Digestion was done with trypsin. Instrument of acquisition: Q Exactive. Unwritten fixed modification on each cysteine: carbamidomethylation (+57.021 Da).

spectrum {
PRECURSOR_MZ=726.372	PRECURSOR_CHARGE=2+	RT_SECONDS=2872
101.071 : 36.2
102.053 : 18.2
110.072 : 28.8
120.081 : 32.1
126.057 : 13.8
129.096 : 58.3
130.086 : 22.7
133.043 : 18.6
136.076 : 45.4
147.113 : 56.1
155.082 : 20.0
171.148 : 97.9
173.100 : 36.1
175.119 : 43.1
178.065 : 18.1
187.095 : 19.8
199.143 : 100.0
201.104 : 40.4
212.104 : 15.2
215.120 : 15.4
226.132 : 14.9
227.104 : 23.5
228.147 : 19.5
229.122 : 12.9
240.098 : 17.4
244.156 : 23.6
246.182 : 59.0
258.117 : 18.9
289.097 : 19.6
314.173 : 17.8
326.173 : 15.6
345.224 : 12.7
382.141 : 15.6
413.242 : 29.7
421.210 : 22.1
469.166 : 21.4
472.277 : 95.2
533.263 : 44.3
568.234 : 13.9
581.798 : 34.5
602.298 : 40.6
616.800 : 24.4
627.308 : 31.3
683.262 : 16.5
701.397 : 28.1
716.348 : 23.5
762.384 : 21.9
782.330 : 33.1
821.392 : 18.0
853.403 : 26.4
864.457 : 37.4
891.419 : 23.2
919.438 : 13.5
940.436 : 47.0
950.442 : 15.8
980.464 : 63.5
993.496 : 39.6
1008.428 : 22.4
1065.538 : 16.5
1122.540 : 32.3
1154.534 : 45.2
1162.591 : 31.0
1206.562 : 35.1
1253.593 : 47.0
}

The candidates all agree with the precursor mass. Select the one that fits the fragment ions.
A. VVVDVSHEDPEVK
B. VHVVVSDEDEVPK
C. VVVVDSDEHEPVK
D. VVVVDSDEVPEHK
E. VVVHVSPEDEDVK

Chosen: A (VVVDVSHEDPEVK).

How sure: very strong, 99%
Assignments: immonium H 110.07; y1-NH3 130.09; y1 147.11; a2 171.15; b2 199.14; int PE 227.10; y2 246.18; int VVD 314.17; int PEV 326.17; b4 413.24; int SHED 469.17; y4 472.28; y11^2 627.31; y6 716.35; y7 853.40; y8 940.44; b9 980.46; y10 1154.53; b11 1206.56; y11 1253.59